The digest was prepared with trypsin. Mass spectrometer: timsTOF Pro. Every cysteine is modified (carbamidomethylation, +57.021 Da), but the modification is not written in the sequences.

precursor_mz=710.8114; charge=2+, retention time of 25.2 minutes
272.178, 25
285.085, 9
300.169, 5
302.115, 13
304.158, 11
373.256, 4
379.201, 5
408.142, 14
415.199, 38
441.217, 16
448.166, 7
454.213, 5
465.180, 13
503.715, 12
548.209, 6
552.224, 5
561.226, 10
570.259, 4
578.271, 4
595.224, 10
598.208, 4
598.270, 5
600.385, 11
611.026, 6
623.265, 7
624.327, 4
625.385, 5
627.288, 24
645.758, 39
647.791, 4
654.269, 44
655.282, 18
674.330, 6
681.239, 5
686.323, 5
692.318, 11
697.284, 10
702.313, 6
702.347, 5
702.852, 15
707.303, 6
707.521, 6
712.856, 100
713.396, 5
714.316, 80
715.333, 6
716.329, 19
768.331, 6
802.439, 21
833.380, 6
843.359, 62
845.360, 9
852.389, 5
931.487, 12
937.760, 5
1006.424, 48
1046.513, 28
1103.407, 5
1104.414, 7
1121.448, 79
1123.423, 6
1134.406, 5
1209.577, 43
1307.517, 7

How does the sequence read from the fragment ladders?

Precursor at m/z 710.8114 and 2+, hence neutral mass 1419.608 Da.

Take water plus a proton (19.018) as the start and read the y series from the C-terminus:
y2 304.158: +285.140 = maybe E + R, or V + W; order not shown
y3 441.217: +137.059 = H
y4 570.259: +129.042 = E
y5 627.288: +57.029 = G
y6 714.316: +87.028 = S
y7 843.359: +129.043 = E
y8 1006.424: +163.065 = Y
y9 1121.448: +115.024 = D
y10 1307.517: +186.069 = W
From the final y ion to the whole peptide (MH+): 113.10 = L/I

With a proton (1.007) as the starting point, the b ladder from the N-terminus reads:
b2 300.169: +299.162 = maybe L/I + W; order not shown
b3 415.199: +115.030 = D
b4 578.271: +163.072 = Y
b5 707.303: +129.032 = E

From these steps alone: LWDYESGEH{285.140}. Leu and Ile weigh the same, so both are written L.

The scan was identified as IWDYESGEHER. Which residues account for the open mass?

ER weighs 285.144, for the gap of 285.140.
Whole peptide: calculated 1419.606 Da, measured 1419.608.

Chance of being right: 99%
Assignments:
- 714.316: y6
- 1121.448: y9
- 843.359: y7
- 1006.424: y8
- 654.269: y10²⁺
- 645.758: y10-NH3²⁺
- 415.199: b3
- 272.178: a2
- 627.288: y5
- 441.217: y3
- 408.142: int. DYE
- 302.115: int. WD
- 503.715: y8²⁺
- 304.158: y2
- 561.226: y9²⁺
- 697.284: y6-NH3
- 1307.517: y10
- 1104.414: y9-NH3
- 707.303: b5
- 300.169: b2
- 552.224: y9-H2O²⁺
- 570.259: y4
- 578.271: b4